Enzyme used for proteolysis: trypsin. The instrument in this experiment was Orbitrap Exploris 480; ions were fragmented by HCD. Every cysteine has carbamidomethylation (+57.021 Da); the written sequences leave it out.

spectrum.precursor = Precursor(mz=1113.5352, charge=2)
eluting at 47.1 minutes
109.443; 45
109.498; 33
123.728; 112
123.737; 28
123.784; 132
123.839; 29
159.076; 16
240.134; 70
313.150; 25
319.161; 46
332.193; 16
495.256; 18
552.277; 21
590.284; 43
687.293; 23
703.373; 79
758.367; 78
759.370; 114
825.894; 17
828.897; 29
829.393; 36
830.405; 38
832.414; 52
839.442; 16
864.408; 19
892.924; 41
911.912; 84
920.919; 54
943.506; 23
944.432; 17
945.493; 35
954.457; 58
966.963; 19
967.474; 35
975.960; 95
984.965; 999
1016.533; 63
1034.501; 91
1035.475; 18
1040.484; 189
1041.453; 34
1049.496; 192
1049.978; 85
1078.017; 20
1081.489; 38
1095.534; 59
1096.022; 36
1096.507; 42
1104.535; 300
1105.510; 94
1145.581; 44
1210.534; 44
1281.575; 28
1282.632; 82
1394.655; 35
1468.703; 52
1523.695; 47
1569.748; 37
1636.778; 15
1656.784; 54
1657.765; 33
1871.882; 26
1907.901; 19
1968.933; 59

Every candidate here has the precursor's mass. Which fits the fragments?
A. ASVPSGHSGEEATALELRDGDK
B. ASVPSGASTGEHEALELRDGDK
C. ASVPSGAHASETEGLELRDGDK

Best fit: B

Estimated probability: 0.99
What each peak is: 984.97 is y19^2, 1104.54 is parent-H2O^2, 1040.48 is b21^2, 975.96 is y19-H2O^2, 1034.50 is y20^2, 1282.63 is y11, 703.37 is y6, 758.37 is b9, 240.13 is b3-H2O, 1016.53 is y9, 1968.93 is y19, 954.46 is b19^2, 1656.78 is y15, 1468.70 is y13, 832.41 is y7, 1523.70 is b16, 319.16 is y3, 1145.58 is y10, 1210.53 is b13, 590.28 is y5, 892.92 is y17^2, 1081.49 is b12, 1569.75 is y14, 829.39 is y15^2 isotope, 945.49 is y8, 1394.66 is b15, 828.90 is y15^2, 1281.58 is b14, 1871.88 is y18, 313.15 is int(PSGA), 552.28 is b7-H2O, 1078.02 is y21^2, 1907.90 is b19, 864.41 is y16^2, 944.43 is b11, 159.08 is b2, 1636.78 is b17